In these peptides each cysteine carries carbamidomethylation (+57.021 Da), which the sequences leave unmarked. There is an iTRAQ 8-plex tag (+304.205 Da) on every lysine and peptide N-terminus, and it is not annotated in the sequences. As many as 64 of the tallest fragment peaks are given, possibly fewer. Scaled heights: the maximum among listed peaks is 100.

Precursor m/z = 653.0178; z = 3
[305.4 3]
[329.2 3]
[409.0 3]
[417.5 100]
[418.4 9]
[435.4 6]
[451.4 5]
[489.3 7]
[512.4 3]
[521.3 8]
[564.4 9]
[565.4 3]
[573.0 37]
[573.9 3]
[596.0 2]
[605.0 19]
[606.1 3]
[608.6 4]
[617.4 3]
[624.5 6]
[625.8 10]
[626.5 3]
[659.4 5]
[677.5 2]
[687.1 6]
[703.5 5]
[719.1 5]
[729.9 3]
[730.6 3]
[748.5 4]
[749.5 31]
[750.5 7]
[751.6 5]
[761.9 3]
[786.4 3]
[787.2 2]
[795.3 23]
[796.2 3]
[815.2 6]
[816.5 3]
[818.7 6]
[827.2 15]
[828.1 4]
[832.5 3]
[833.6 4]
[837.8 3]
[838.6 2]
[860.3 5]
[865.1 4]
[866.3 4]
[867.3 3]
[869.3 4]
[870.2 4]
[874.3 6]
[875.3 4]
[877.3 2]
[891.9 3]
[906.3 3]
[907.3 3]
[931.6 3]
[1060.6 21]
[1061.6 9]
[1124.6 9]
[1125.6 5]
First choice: SELDM[+15.9949]LDIREIFR
Estimated confidence: very strong
Formula: C78[13C]7H141N22[15N]O27S; Monoisotopic mass: 1956.0293 Da; Precursor error: +1.2 ppm; Share of listed intensity explained: 41%; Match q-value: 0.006; Precursor neutral mass: 1956.032 Da
Explained peaks: 417.5 = y6²⁺, 435.4 = y3, 521.3 = b2, 564.4 = y4, 565.4 = y4 13C, 605.0 = y9²⁺, 749.5 = b4, 750.5 = b4 13C, 833.6 = y6, 1124.6 = b7, 1125.6 = b7 13C

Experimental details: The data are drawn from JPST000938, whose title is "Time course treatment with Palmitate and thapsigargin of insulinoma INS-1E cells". In terms of species, the sample is from Rattus rattus. The sample: material: INS-1E insulinoma cells; strain: INS-1E. Proteins were cut into peptides with trypsin. Instrument used: LTQ Orbitrap Velos. Fragmentation used: CID. MS2 resolution: low (0.5 m/z tolerance).